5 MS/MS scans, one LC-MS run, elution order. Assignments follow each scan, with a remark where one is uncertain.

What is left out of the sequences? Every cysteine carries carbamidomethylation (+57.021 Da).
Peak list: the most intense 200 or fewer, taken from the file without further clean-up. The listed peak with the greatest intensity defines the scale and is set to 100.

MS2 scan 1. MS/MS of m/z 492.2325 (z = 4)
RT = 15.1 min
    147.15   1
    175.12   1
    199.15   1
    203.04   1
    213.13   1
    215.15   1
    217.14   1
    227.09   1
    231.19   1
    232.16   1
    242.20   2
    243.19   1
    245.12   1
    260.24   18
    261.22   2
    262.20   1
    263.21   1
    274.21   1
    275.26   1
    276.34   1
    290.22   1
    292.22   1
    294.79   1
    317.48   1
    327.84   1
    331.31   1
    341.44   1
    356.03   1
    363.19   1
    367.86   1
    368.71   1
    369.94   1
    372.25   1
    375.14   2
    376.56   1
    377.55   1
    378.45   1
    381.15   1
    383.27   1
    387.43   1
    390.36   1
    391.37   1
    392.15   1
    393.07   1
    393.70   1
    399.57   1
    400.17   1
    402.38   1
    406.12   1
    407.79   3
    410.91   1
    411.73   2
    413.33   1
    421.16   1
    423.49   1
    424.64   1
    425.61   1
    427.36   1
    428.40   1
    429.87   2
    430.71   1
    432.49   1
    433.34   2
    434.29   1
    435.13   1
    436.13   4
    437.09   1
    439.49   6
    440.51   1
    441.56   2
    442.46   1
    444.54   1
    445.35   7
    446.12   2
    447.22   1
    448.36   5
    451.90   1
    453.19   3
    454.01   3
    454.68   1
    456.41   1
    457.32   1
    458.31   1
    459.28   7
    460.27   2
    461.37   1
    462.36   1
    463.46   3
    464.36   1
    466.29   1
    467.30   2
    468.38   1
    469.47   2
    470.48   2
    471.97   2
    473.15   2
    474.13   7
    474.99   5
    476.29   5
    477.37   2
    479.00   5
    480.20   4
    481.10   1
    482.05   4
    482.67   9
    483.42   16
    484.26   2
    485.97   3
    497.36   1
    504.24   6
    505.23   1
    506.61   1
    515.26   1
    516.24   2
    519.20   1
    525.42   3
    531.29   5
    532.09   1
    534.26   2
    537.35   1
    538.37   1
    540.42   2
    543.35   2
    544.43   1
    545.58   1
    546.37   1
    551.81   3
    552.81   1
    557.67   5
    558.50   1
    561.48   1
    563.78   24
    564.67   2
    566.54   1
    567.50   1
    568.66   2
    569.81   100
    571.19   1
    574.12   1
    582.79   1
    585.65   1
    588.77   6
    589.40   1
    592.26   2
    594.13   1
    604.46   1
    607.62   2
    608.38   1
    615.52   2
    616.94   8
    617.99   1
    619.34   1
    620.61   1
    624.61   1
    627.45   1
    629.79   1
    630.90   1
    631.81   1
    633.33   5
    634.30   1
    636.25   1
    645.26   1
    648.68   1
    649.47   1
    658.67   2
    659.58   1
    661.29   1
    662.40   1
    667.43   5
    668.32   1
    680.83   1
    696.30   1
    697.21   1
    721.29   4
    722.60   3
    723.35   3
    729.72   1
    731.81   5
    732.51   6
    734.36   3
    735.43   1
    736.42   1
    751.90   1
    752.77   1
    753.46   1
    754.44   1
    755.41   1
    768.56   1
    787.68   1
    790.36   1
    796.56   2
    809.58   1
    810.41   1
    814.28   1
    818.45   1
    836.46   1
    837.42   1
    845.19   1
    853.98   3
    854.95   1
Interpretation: FDKLEWGAEGVGNSDWR, 0.60
Measured neutral mass: 1964.901 Da
Assigned peaks:
* 734.36 = y6
* 667.43 = y12^2+
* 731.81 = y13^2+
* 504.24 = b4
* 633.33 = b5
* 616.94 = b11^2+
* 505.23 = b4 isotope
* 634.30 = b5 isotope
* 735.43 = y6 isotope

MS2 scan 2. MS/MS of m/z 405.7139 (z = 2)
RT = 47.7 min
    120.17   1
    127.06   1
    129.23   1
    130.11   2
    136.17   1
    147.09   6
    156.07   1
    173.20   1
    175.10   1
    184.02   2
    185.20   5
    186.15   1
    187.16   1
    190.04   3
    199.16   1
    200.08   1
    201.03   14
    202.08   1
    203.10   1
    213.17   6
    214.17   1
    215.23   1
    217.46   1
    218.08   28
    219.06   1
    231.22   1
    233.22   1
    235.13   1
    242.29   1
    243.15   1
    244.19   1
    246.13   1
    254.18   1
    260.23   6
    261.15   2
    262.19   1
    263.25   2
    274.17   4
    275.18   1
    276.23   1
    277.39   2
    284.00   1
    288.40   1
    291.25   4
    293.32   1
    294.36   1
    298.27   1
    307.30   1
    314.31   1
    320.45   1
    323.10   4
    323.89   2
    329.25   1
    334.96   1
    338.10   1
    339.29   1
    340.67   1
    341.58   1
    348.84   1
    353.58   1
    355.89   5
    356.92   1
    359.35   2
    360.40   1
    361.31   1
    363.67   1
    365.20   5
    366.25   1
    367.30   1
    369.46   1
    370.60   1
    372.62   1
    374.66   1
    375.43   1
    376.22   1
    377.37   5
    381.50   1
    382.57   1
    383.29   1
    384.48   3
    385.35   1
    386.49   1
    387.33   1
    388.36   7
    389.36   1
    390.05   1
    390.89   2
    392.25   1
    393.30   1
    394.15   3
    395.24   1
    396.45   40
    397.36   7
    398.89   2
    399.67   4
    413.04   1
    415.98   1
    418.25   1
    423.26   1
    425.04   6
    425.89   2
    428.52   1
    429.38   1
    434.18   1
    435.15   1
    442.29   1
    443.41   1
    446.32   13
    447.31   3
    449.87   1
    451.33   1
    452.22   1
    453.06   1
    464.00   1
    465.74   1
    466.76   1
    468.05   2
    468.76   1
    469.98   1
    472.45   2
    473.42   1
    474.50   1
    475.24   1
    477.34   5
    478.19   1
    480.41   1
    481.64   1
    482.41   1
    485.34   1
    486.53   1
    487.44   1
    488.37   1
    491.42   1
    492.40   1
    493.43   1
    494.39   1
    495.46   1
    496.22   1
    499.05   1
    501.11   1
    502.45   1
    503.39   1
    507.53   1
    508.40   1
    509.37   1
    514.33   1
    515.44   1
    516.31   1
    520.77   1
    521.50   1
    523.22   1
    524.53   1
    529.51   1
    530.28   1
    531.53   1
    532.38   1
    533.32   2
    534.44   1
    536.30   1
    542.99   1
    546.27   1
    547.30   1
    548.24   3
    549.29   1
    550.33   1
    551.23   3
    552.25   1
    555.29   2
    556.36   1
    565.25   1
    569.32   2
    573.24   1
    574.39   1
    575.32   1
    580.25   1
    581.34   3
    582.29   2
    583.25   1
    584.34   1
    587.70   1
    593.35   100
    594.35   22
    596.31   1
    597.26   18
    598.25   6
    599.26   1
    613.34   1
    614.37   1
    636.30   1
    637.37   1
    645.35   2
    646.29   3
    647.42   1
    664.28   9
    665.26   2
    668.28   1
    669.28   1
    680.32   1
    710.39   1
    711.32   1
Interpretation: GCFSVIK, 0.90
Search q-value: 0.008
Measured neutral mass: 809.413 Da
Assigned peaks:
* 147.09 = y1
* 260.23 = y2
* 446.32 = y4
* 593.35 = y5
* 377.37 = y6^2+
* 218.08 = b2
* 365.20 = b3
* 551.23 = b5
* 664.28 = b6
* 201.03 = b2-17
* 646.29 = b6-18
* 190.04 = a2
* 396.45 = prec-18^2+
* 366.25 = b3 isotope
* 447.31 = y4 isotope
* 552.25 = b5 isotope
* 594.35 = y5 isotope
* 647.42 = b6-18 isotope
* 665.26 = b6 isotope

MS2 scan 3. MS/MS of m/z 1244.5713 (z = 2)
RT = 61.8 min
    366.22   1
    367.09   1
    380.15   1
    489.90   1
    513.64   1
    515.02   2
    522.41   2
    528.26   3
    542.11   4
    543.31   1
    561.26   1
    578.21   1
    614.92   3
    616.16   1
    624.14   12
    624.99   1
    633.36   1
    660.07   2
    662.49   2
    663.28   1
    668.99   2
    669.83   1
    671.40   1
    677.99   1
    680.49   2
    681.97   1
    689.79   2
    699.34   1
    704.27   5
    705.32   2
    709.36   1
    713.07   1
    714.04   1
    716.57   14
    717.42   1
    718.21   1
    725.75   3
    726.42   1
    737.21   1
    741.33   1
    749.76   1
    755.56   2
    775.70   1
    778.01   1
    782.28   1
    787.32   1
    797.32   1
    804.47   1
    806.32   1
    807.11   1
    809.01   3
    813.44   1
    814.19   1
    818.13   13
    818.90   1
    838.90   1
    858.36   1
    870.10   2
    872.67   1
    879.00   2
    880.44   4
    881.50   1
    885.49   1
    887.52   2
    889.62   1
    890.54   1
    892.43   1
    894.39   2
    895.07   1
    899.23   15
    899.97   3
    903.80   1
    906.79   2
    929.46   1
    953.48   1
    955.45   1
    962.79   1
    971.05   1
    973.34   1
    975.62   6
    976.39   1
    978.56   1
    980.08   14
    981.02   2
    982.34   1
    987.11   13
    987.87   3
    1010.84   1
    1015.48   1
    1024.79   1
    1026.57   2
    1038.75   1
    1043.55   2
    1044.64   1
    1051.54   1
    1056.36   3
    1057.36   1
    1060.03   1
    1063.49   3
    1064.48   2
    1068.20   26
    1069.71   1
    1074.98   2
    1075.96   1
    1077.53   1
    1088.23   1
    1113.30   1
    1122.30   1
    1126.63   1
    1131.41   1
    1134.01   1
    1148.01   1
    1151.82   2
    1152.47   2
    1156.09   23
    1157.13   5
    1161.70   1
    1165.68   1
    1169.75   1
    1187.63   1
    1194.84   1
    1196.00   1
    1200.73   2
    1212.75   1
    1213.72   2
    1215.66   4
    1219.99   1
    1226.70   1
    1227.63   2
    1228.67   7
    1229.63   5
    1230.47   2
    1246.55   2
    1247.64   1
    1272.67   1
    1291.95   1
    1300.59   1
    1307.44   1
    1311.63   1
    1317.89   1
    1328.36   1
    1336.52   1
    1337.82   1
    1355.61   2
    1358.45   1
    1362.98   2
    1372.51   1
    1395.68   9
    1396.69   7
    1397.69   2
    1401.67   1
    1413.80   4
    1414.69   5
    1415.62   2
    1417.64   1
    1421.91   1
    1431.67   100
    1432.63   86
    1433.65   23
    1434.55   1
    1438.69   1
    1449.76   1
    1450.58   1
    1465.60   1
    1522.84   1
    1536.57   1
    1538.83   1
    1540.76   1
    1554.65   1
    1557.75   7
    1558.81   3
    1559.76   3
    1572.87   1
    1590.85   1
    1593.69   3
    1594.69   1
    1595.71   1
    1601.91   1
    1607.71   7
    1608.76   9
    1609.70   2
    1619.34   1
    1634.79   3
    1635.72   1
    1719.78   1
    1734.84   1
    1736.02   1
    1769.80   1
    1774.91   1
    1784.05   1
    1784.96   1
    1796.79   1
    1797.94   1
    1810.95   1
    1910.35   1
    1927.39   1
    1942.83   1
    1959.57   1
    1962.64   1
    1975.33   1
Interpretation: unknown
Measured neutral mass: 2487.128 Da

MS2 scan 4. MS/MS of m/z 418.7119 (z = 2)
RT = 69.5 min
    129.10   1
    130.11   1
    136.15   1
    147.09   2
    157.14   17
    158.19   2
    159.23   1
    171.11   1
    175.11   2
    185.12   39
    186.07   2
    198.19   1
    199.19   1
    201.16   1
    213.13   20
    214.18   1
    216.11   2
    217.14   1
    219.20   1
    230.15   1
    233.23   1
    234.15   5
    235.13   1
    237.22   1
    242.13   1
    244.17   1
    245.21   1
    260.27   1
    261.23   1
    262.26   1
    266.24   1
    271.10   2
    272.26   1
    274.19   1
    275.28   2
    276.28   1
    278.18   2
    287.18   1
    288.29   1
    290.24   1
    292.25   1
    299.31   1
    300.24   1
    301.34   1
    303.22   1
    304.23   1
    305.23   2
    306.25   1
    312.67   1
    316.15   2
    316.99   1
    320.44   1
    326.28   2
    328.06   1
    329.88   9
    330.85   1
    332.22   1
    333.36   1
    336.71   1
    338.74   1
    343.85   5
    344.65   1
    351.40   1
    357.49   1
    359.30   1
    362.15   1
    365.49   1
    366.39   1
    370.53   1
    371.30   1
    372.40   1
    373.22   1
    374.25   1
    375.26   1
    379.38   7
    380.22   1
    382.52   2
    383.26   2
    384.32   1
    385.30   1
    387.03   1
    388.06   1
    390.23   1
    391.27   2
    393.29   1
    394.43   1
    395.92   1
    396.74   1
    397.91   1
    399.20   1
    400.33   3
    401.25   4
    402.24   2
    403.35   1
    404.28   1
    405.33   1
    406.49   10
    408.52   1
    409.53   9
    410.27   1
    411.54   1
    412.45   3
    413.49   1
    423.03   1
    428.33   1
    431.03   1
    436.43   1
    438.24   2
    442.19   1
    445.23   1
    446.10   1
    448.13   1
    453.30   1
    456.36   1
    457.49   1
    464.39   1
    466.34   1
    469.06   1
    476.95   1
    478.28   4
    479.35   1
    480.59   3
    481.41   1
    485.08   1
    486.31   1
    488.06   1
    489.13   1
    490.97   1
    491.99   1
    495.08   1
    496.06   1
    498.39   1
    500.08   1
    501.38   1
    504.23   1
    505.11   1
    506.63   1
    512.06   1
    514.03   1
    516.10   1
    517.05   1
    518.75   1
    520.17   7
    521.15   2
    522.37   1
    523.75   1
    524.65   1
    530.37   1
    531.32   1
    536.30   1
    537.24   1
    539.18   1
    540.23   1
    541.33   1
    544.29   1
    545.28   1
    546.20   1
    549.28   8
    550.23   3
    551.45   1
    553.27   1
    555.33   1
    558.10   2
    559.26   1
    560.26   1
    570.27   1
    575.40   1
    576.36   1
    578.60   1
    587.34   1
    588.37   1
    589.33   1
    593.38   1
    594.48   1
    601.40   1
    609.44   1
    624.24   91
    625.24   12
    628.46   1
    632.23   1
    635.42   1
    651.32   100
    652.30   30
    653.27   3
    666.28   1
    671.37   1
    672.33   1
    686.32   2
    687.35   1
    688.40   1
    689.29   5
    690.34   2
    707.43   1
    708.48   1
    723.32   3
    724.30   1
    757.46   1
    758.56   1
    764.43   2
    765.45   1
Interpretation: [+42.0106]-SSVDKMK, 0.35 / IADVGM[+15.9949]SK, 0.15
Measured neutral mass: 835.409 Da
Assigned peaks (top candidate):
* 406.49 = y3
* 316.15 = b3
* 689.29 = y6-18
* 409.53 = prec-18^2+

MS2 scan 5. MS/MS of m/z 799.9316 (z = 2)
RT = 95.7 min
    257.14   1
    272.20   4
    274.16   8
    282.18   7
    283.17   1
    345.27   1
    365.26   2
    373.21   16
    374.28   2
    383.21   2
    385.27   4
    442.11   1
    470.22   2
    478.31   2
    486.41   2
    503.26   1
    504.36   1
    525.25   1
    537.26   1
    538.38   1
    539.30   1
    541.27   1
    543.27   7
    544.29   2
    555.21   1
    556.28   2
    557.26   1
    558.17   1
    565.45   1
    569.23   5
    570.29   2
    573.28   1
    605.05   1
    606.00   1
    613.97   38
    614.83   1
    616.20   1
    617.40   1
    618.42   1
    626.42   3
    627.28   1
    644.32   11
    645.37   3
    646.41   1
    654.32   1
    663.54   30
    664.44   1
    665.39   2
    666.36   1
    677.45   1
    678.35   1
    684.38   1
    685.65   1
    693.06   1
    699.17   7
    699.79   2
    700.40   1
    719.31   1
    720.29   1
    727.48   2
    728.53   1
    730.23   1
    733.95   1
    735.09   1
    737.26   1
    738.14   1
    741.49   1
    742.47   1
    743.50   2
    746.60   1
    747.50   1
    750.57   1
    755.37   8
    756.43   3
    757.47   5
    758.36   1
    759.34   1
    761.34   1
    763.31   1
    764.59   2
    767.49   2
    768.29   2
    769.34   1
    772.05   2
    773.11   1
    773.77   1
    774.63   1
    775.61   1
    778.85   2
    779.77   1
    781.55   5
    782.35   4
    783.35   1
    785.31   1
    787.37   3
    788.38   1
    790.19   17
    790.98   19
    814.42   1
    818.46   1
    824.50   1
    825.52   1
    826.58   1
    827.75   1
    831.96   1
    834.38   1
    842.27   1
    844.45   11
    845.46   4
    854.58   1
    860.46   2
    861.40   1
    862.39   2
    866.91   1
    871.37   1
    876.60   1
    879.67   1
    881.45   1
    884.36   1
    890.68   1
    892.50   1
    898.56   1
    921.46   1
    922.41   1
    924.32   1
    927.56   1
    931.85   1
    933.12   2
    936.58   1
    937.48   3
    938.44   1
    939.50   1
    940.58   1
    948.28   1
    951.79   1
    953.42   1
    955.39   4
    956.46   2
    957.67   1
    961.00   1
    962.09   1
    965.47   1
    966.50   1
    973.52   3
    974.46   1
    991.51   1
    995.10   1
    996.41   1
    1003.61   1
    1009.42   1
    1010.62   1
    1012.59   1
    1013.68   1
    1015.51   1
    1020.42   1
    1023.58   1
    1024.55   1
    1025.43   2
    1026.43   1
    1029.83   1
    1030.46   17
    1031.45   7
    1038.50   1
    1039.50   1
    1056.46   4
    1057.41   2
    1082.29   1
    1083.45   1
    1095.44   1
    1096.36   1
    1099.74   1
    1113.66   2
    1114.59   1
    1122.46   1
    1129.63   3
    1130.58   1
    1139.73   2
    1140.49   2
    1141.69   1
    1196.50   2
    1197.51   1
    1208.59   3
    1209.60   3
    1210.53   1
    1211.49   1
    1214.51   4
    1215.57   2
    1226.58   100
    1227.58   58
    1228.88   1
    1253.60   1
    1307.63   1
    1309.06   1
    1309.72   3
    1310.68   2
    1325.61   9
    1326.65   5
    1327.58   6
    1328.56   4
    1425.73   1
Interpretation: [-17.0265]-QCTPVAKVTGVTQVK, 0.60
Measured neutral mass: 1597.849 Da
Assigned peaks:
* 1030.46 = y10
* 1129.63 = y11
* 1226.58 = y12
* 613.97 = y12^2+
* 1327.58 = y13
* 373.21 = b3
* 569.23 = b5
* 1309.72 = y13-18
* 1325.61 = a13
* 790.98 = prec-18^2+
* 570.29 = b5 isotope
* 1031.45 = y10 isotope
* 1130.58 = y11 isotope
* 1227.58 = y12 isotope
* 1310.68 = y13-18 isotope
* 1328.56 = y13 isotope

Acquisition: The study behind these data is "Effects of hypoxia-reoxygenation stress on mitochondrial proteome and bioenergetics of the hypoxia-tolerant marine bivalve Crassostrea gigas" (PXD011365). Origin (species): Magallana gigas. Conditions of this sample: material: gill mitochondria; extract: phosphoprotein-enriched mitochondrial proteins. Proteins were cut into peptides with trypsin. Fragmentation method: CID. MS2 resolution: low (0.5 m/z tolerance).